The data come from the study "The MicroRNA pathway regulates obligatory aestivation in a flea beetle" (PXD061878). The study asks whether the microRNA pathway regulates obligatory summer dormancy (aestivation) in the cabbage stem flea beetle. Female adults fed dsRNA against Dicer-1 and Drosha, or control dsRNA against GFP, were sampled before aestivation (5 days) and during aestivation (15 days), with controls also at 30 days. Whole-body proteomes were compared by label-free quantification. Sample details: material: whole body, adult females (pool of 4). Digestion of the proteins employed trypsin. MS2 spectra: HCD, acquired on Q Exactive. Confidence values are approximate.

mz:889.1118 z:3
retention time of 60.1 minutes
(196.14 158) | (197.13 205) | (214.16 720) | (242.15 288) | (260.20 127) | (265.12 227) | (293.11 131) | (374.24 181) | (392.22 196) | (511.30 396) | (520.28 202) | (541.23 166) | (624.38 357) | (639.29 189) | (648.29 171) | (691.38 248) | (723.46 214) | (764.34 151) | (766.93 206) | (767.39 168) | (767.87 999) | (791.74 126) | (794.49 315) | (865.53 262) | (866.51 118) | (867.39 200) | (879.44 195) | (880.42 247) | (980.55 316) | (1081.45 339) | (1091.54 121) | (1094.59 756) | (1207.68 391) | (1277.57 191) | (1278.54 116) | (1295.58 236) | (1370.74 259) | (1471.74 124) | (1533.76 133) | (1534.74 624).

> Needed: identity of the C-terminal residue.
That is lysine (K).

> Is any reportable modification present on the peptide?
No modification to report.

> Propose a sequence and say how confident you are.
1. YEKVEDMADLTYLNDAAVLHNLK, 0.99

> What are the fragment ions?
1094.59 [y10] | 511.30 [y4] | 1207.68 [y11] | 624.38 [y5] | 1081.45 [b9] | 980.55 [y9] | 794.49 [y7] | 242.15 [int. AAV] | 865.53 [y8] | 1370.74 [y12] | 1295.58 [b11] | 265.12 [a2] | 723.46 [y6] | 520.28 [b4] | 1277.57 [b11-H2O] | 639.29 [b11-H2O 2+] | 374.24 [y3] | 648.29 [b11 2+] | 541.23 [b9 2+] | 764.34 [b6] | 293.11 [b2] | 260.20 [y2] | 791.74 [y21 3+] | 1278.54 [b11-NH3]